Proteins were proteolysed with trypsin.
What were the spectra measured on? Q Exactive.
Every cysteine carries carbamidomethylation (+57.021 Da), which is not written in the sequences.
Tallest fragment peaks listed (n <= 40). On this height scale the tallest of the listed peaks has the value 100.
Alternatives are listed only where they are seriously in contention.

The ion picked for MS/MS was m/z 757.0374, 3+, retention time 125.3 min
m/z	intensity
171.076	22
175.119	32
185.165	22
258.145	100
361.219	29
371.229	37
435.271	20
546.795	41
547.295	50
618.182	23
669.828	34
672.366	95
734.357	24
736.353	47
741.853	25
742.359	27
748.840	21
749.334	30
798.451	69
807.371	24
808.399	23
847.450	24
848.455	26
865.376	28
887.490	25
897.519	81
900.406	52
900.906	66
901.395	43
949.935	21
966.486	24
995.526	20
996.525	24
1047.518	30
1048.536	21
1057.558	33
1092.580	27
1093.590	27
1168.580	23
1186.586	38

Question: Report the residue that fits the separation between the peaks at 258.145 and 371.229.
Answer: The gap is 113.084, which matches leucine or isoleucine (L/I), residue mass 113.084.

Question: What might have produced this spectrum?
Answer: SGILVADMSSNFCSKPVDVSR
Est. probability: 99%
Not ruled out: none in contention

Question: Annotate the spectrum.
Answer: y(1) 175.12, y(3) 361.22, y(6) 672.37, y(8) 887.49, y(9) 1047.52, y(13)(2+) 741.85, y(14)(2+) 807.37, y(16)(2+) 900.41, y(17)(2+) 949.94, b(3) 258.15, b(4) 371.23, y(13)(2+) isotope 742.36, y(16)(2+) isotope 900.91